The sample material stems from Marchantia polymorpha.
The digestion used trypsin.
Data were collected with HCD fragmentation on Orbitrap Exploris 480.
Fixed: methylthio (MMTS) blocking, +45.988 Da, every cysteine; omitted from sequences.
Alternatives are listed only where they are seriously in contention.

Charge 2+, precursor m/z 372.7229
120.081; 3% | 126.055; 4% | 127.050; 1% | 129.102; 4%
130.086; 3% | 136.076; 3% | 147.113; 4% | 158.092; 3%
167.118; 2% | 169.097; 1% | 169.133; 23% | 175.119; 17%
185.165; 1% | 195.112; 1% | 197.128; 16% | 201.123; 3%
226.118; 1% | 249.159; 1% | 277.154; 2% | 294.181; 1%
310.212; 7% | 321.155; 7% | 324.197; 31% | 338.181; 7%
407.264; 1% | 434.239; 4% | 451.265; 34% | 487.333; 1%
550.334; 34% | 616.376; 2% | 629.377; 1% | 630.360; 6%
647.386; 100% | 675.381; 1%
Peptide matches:
1. PPKAGFK	90%
Theoretical neutral mass: 743.4330 Da | Precursor mass error: -2.4 ppm | Intensity explained: 69% | Cleavages seen: 4 of 6 | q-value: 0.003
What each peak is: 120.08 [Imm-F], 129.10 [y1-H2O], 130.09 [y1-NH3], 147.11 [y1], 167.12 [a2], 195.11 [b2], 277.15 [y2-NH3], 294.18 [y2], 324.20 [y6^2], 434.24 [b5-NH3], 451.27 [b5], 550.33 [y5], 630.36 [y6-NH3], 647.39 [y6]